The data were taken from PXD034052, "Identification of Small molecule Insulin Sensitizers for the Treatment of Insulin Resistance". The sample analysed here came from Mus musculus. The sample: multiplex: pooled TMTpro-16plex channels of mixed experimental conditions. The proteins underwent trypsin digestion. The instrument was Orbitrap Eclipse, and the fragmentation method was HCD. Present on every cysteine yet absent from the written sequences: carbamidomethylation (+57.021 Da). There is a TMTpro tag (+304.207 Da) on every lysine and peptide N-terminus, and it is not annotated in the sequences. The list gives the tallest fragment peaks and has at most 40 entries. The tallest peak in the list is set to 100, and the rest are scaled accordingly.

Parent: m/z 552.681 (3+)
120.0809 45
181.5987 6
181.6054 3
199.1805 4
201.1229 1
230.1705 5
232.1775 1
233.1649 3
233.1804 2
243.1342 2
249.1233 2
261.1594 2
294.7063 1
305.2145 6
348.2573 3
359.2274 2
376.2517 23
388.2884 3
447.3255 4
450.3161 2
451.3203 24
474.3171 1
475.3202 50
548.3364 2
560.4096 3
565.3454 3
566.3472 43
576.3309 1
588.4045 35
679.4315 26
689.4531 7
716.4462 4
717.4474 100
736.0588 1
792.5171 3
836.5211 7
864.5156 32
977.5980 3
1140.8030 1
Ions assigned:
* 120.0809 = imm. F
* 233.1649 = int. FL-CO
* 243.1342 = int. IE
* 261.1594 = int. FL
* 305.2145 = cleaved tag
* 348.2573 = a1+
* 376.2517 = b1+
* 447.3255 = a2+
* 451.3203 = y1+
* 475.3202 = b2+
* 548.3364 = y2-H2O+
* 560.4096 = a3+
* 566.3472 = y2+
* 588.4045 = b3+
* 679.4315 = y3+
* 689.4531 = a4+
* 717.4474 = b4+
* 792.5171 = y4+
* 836.5211 = a5+
* 864.5156 = b5+
* 977.5980 = b6+
Candidate sequences:
1. AVIEFLLDK [very high]
PTMs: only the fixed ones
Calculated mass: 1655.0155 Da
Share of listed intensity explained: 91%
Protein: Replication termination factor 2 (Rtf2, Q99K95)
Organism: Mus musculus